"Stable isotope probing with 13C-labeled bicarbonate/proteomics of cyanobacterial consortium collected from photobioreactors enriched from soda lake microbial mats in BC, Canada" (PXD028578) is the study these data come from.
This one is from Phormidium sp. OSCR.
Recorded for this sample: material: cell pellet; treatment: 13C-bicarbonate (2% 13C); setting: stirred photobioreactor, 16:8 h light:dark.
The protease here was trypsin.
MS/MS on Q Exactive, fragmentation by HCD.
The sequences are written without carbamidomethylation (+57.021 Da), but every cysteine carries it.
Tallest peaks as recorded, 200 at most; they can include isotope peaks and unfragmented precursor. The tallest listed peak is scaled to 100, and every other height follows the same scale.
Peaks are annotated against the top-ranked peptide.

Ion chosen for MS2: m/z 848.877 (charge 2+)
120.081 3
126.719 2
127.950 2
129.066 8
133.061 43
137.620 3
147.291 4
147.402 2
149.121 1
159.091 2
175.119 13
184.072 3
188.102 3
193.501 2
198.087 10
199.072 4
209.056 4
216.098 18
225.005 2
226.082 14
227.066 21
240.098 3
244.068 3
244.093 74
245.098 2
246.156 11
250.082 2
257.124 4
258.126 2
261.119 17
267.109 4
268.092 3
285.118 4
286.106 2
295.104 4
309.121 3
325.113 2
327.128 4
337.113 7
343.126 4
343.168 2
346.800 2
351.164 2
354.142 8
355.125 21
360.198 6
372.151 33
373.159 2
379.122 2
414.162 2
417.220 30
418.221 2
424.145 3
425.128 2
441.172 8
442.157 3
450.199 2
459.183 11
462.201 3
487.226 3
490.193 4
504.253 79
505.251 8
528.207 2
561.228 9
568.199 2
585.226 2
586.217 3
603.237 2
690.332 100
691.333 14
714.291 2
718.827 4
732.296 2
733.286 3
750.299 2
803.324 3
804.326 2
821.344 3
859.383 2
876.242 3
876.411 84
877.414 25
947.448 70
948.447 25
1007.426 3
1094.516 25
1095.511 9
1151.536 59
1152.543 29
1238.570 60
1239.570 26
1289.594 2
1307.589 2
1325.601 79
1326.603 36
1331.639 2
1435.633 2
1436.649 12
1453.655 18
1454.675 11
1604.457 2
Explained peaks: 120.081 = immonium F | 159.091 = immonium W | 175.119 = y1 | 216.098 = a2 | 226.082 = b2-H2O | 227.066 = b2-NH3 | 244.093 = b2 | 245.098 = b2+i | 246.156 = y2 | 257.124 = QQ internal | 343.168 = y3-NH3 | 354.142 = b3-H2O | 355.125 = b3-NH3 | 360.198 = y3 | 372.151 = b3 | 417.220 = y4 | 418.221 = y4+i | 441.172 = b4-H2O | 442.157 = b4-NH3 | 459.183 = b4 | 487.226 = y5-NH3 | 504.253 = y5 | 505.251 = y5+i | 528.207 = b5-H2O | 585.226 = b6-H2O | 603.237 = b6 | 690.332 = y6 | 691.333 = y6+i | 718.827 = y13-NH3²⁺ | 732.296 = b7-H2O | 750.299 = b7 | 803.324 = b8-H2O | 804.326 = b8-H2O+i | 821.344 = b8 | 859.383 = y7-NH3 | 876.411 = y7 | 877.414 = y7+i | 947.448 = y8 | 948.447 = y8+i | 1007.426 = b9 | 1094.516 = y9 | 1095.511 = y9+i | 1151.536 = y10 | 1152.543 = y10+i | 1238.570 = y11 | 1239.570 = y11+i | 1307.589 = y12-H2O | 1325.601 = y12 | 1326.603 = y12+i | 1453.655 = y13
Peptide call: DQQSSGFAWWSGNAR, high, 99%
Modifications: none | Monoisotopic mass: 1695.7390 Da | Intensity explained: 82% | Measured neutral mass: 1695.739 Da | Order taken from the database: D1-Q2